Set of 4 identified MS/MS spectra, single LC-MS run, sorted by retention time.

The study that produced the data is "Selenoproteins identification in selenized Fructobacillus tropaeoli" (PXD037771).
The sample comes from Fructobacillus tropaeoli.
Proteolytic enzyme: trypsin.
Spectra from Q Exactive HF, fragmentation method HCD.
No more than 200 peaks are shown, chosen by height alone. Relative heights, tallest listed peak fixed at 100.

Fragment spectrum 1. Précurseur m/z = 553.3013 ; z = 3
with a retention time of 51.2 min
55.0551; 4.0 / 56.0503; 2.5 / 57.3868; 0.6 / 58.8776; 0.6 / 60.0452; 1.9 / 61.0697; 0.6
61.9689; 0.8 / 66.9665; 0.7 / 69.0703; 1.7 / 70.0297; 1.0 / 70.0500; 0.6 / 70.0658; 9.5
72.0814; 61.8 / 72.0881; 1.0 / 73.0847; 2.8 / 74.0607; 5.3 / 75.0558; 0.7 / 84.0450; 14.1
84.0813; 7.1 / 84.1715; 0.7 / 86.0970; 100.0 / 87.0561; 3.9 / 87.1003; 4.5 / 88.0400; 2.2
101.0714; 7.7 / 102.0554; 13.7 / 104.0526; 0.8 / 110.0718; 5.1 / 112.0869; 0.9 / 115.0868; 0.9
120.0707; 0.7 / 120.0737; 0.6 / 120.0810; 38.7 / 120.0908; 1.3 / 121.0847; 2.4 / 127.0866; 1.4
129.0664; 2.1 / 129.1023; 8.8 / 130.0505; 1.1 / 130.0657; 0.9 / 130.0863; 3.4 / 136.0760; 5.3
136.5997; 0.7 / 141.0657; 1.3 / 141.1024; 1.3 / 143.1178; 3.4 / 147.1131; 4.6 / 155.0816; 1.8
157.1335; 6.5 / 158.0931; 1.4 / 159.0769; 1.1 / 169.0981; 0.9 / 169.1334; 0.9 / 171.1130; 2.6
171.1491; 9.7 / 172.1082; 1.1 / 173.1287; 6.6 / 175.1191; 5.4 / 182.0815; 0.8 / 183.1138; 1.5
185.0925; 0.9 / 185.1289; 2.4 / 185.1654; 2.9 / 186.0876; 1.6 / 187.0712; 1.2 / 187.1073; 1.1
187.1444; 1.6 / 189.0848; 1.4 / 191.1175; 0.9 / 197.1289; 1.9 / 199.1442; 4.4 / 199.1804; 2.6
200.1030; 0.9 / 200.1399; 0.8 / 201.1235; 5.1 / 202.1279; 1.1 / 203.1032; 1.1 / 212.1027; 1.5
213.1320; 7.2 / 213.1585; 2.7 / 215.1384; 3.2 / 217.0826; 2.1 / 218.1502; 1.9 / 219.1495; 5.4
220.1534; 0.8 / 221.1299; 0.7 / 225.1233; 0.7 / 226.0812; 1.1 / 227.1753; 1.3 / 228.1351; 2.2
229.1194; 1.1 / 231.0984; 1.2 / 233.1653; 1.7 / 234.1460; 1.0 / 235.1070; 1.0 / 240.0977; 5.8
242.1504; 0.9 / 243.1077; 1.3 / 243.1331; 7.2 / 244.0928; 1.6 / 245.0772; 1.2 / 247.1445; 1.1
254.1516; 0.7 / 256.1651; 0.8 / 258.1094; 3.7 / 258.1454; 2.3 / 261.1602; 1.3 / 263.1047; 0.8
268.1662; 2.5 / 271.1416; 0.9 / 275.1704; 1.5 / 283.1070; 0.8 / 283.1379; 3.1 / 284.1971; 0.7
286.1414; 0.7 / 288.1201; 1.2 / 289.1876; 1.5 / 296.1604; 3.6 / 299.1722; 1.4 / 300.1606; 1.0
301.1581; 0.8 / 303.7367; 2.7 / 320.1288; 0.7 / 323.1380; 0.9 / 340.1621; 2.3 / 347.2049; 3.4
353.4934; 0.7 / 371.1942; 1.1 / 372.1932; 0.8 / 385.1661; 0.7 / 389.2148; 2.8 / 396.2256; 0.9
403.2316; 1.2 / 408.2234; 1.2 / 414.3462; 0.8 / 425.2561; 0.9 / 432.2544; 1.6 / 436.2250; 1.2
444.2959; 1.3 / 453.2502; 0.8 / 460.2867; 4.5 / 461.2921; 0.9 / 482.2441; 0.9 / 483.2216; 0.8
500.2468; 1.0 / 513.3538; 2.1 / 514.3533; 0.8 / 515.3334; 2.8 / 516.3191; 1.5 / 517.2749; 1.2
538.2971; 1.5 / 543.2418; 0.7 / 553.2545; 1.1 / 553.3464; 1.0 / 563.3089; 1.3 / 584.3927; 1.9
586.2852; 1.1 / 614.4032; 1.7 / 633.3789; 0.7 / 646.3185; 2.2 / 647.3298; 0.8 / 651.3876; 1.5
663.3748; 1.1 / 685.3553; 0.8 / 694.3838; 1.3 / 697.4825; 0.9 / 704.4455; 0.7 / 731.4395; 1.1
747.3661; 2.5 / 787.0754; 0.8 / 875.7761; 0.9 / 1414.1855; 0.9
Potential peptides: {"VVGPGQIFLTEQNQK": "almost certain"}
Formula: C74H120N20O23 | Theoretical neutral mass: 1656.8835 Da | Intensity explained: 64% | Bonds covered: 10 of 14 | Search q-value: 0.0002
Annotated peaks: 70.0658 imm P, 72.0814 imm V, 73.0847 imm V iso1, 74.0607 y1++, 84.0450 imm E-H2O, 84.0813 imm K-NH3, 86.0970 imm L/I, 87.0561 imm N, 87.1003 imm L/I iso1, 101.0714 imm Q, 102.0554 imm E, 120.0810 imm F, 121.0847 imm F iso1, 127.0866 int GP-CO, 129.1023 y1-H2O, 130.0863 y1-NH3, 147.1131 y1, 155.0816 int GP, 158.0931 int GQ-CO, 171.1491 a2, 186.0876 int GQ, 187.1444 int LT-CO, 197.1289 int LT-H2O, 199.1442 b2, 203.1032 int TE-CO, 212.1027 int GPG, 215.1384 int LT, 231.0984 int TE, 233.1653 int IF-CO, 240.0977 int EQ-H2O, 242.1504 int QI, 243.1077 int QN, 254.1516 int VGP, 256.1651 b3, 258.1094 int EQ, 258.1454 y2-NH3, 261.1602 int IF, 275.1704 y2, 299.1722 int GQI, 340.1621 int GPGQ, 389.2148 y3, 396.2256 int PGQI, 500.2468 y4-NH3, 517.2749 y4, 538.2971 b6, 633.3789 b7-H2O, 646.3185 y5, 651.3876 b7, 747.3661 y6

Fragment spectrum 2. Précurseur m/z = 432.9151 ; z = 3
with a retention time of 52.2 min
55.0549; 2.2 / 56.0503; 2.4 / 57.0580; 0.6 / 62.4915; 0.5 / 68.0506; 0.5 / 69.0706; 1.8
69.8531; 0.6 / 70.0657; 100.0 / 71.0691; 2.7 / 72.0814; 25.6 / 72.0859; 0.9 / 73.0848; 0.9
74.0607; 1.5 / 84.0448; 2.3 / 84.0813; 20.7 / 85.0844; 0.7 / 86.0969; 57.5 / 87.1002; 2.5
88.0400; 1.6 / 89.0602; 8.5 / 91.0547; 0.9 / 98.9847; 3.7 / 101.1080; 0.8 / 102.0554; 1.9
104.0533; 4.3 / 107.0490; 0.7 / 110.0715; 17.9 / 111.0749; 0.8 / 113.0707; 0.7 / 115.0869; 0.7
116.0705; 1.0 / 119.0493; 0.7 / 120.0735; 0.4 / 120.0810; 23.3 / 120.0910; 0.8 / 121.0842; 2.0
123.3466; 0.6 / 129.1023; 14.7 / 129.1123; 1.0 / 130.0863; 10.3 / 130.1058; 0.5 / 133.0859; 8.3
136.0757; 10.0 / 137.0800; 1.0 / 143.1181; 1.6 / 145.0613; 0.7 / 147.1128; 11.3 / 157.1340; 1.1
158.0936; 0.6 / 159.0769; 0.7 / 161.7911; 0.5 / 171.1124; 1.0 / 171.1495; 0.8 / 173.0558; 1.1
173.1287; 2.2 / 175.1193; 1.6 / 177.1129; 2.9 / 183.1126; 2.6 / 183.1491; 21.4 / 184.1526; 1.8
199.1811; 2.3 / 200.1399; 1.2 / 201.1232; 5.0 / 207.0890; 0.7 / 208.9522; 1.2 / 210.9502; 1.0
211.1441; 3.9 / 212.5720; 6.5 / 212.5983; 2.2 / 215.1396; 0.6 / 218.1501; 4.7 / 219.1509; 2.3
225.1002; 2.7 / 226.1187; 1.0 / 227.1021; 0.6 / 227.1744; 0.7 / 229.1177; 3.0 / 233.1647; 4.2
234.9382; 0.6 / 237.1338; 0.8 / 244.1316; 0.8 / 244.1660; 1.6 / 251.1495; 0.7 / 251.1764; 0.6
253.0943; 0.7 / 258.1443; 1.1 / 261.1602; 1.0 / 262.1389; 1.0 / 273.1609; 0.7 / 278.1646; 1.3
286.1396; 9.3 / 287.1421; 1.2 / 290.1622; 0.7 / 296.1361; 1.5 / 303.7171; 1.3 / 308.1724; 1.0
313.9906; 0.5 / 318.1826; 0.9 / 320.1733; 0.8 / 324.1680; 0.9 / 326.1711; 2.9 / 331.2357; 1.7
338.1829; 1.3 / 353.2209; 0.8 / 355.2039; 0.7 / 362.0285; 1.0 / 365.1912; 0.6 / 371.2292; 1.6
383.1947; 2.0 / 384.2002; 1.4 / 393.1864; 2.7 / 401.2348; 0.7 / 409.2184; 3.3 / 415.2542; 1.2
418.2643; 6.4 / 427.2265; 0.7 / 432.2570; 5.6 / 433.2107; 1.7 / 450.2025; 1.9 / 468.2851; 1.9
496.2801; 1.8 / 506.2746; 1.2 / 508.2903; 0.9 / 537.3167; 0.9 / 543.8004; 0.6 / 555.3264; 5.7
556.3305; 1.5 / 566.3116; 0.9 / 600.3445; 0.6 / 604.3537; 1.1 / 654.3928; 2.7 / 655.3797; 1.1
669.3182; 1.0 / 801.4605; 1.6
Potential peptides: {"PLDGLFVHSLAK": "almost certain"}
Formula: C61H97N15O16 | Theoretical neutral mass: 1295.7238 Da | Intensity explained: 76% | Bonds covered: 11 of 11 | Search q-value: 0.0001
Annotated peaks: 70.0657 imm P, 71.0691 imm P iso1, 72.0814 imm V, 73.0848 imm V iso1, 74.0607 y1++, 84.0813 imm K-NH3, 85.0844 imm K-NH3 iso1, 86.0969 imm L/I, 87.1002 imm L/I iso1, 88.0400 imm D, 101.1080 imm K, 110.0715 imm H, 111.0749 imm H iso1, 120.0810 imm F, 121.0842 imm F iso1, 129.1023 y1-H2O, 130.0863 y1-NH3, 130.1058 y1-H2O iso1, 143.1181 int GL-CO, 145.0613 int DG-CO, 147.1128 y1, 171.1124 int GL, 173.0558 int DG, 183.1491 a2, 184.1526 a2 iso1, 200.1399 y2-H2O, 201.1232 y2-NH3, 207.0890 int HS-H2O, 211.1441 b2, 218.1501 y2, 225.1002 int HS, 229.1177 int LD, 233.1647 int LF-CO, 237.1338 int VH, 261.1602 int LF, 278.1646 y5++, 286.1396 int LDG, 287.1421 int LDG iso1, 318.1826 int GLF, 320.1733 int HSL-H2O, 324.1680 int VHS, 326.1711 b3, 331.2357 y3, 338.1829 int HSL, 383.1947 b4, 384.2002 int FVH, 401.2348 y7++, 409.2184 int HSLA, 418.2643 y4, 433.2107 int DGLF, 468.2851 a5, 496.2801 b5, 537.3167 y5-H2O, 543.8004 y10++, 555.3264 y5, 556.3305 y5 iso1, 600.3445 y11++, 654.3928 y6, 801.4605 y7

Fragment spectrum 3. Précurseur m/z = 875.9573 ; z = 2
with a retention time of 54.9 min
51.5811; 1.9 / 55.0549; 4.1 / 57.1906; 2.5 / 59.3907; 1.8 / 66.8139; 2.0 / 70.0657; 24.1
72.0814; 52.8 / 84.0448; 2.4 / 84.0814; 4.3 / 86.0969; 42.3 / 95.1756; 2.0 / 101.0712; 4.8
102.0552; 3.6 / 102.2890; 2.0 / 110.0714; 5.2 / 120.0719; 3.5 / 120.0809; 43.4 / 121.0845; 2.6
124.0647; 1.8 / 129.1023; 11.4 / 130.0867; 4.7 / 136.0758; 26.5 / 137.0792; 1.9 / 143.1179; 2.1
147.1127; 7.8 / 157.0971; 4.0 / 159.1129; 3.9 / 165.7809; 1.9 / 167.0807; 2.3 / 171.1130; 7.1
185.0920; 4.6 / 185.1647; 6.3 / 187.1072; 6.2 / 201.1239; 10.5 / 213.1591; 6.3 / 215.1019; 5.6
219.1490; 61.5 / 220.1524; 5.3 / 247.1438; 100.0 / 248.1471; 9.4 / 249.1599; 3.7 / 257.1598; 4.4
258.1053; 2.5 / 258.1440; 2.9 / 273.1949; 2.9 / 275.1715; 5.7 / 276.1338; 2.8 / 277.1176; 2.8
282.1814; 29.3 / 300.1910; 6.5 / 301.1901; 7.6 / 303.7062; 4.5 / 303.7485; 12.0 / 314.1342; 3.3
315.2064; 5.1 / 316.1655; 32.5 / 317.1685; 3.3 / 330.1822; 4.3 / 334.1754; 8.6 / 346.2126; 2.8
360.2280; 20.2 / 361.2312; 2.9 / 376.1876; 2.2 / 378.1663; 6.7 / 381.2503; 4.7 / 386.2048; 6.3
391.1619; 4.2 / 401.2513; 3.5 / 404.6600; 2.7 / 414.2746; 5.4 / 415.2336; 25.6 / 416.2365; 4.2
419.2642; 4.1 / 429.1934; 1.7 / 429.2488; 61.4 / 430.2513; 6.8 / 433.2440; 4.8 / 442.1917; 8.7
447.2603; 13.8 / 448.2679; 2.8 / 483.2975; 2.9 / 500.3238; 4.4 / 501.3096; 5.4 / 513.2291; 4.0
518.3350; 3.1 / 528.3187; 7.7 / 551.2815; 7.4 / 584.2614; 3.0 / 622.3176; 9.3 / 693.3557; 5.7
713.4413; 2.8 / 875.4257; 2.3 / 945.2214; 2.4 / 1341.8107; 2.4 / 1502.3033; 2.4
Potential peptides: {"FVLSVPSEQAAAFEQK": "almost certain"}
Formula: C80H123N19O25 | Theoretical neutral mass: 1749.8938 Da | Intensity explained: 71% | Bonds covered: 8 of 15 | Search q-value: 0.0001
Annotated peaks: 70.0657 imm P, 72.0814 imm V, 84.0448 imm E-H2O, 84.0814 imm K-NH3, 86.0969 imm L/I, 101.0712 imm Q, 102.0552 imm E, 120.0809 imm F, 121.0845 imm F iso1, 129.1023 y1-H2O, 130.0867 y1-NH3, 147.1127 y1, 157.0971 int PS-CO, 159.1129 int SV-CO, 167.0807 int PS-H2O, 185.0920 int PS, 185.1647 int VL-CO, 187.1072 int SV, 201.1239 int LS, 213.1591 int VL, 219.1490 a2, 220.1524 a2 iso1, 247.1438 b2, 248.1471 b2 iso1, 257.1598 y2-H2O, 258.1440 y2-NH3, 275.1715 y2, 277.1176 int FE, 282.1814 int VLS-H2O, 300.1910 int VLS, 314.1342 int PSE, 360.2280 b3, 361.2312 b3 iso1, 386.2048 y3-H2O, 419.2642 a4, 429.2488 b4-H2O, 430.2513 b4-H2O iso1, 442.1917 int PSEQ, 447.2603 b4, 448.2679 b4 iso1, 513.2291 int PSEQA, 528.3187 b5-H2O, 551.2815 y4, 622.3176 y5, 693.3557 y6

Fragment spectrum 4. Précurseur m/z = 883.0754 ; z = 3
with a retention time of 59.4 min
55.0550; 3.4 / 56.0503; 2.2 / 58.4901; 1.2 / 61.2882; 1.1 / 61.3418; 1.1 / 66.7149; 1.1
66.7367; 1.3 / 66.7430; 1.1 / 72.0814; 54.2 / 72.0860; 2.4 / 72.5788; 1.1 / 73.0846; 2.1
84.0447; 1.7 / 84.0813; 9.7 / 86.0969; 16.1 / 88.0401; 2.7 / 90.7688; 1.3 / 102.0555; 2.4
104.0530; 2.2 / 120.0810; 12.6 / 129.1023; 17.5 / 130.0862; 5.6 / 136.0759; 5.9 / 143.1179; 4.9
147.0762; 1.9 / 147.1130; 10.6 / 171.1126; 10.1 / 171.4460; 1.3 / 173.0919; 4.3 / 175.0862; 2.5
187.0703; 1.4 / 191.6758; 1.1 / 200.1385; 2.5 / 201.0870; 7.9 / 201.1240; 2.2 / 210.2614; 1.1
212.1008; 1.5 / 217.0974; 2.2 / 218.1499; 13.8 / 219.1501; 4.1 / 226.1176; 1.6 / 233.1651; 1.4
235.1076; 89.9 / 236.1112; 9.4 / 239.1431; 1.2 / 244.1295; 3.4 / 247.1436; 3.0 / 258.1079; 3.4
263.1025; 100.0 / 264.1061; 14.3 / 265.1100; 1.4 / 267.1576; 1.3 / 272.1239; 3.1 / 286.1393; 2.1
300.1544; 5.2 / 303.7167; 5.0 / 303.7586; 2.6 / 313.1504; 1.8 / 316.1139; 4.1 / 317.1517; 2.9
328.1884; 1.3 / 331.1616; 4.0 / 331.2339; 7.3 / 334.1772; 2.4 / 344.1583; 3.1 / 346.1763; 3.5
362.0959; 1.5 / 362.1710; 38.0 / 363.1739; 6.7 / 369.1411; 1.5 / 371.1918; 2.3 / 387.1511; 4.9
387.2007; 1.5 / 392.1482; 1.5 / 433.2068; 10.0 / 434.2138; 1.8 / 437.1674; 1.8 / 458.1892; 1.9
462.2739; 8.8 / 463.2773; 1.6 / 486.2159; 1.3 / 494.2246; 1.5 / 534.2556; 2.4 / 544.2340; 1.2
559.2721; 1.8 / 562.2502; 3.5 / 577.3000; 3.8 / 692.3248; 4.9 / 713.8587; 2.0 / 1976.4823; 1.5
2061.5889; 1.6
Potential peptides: {"DFVAEADAYSDKVEGASSIDDMLAK": "highly likely"}
Formula: C113H175N27O44S | Theoretical neutral mass: 2646.2007 Da | Intensity explained: 89% | Bonds covered: 10 of 24 | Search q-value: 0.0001
Annotated peaks: 72.0814 imm V, 73.0846 imm V iso1, 84.0447 imm E-H2O, 84.0813 imm K-NH3, 86.0969 imm L/I, 88.0401 a1, 102.0555 imm E, 104.0530 imm M, 120.0810 imm F, 129.1023 y1-H2O, 130.0862 y1-NH3, 136.0759 imm Y, 143.1179 int VA-CO, 147.1130 y1, 171.1126 int VA, 173.0919 int AE-CO, 187.0703 int AD, 200.1385 y2-H2O, 201.0870 int AE, 201.1240 y2-NH3, 218.1499 y2, 219.1501 int FV-CO, 235.1076 a2, 236.1112 a2 iso1, 244.1295 int DK, 247.1436 int FV, 258.1079 int ADA, 263.1025 b2, 264.1061 b2 iso1, 265.1100 b2 iso2, 272.1239 int AEA, 286.1393 int VEG, 300.1544 int VAE, 313.1504 int SDK-H2O, 316.1139 int EAD, 331.1616 int SDK, 331.2339 y3, 334.1772 a3, 344.1583 b3-H2O, 362.1710 b3, 363.1739 b3 iso1, 371.1918 int VAEA, 387.1511 int AEAD, 433.2068 b4, 434.2138 b4 iso1, 437.1674 int DAYS, 462.2739 y4, 463.2773 y4 iso1, 494.2246 int YSDK, 534.2556 a5, 544.2340 b5-H2O, 562.2502 b5, 577.3000 y5, 692.3248 y6